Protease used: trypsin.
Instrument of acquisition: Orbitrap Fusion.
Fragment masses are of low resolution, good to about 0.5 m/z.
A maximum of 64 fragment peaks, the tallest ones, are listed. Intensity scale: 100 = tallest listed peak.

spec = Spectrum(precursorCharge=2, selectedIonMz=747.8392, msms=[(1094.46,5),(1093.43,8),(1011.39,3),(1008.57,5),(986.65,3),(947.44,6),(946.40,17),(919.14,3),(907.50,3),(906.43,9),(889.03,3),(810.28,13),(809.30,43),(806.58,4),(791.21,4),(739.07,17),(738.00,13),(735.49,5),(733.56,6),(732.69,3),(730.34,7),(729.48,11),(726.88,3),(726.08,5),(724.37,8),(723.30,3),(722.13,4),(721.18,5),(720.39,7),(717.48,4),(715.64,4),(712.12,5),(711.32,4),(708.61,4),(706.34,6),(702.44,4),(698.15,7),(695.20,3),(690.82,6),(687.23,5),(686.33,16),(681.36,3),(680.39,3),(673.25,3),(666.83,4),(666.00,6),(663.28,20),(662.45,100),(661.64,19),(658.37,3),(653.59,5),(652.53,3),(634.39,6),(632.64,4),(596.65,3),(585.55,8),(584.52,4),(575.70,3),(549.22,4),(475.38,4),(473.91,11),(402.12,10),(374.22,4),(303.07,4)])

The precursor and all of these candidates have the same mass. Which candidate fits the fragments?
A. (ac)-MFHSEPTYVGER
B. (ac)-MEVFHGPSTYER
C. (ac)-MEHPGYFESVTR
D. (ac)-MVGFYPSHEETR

B = (ac)-MEVFHGPSTYER.

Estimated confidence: confident
Matched peaks:
b2	303.07
a3	374.22
b3	402.12
y8++	473.91
b4	549.22
y11++	661.64
b5	686.33
b5 M+1	687.23
precursor-H2O++	739.07
y7	809.30
y7 M+1	810.28
y8	946.40
y8 M+1	947.44
y9	1093.43
y9 M+1	1094.46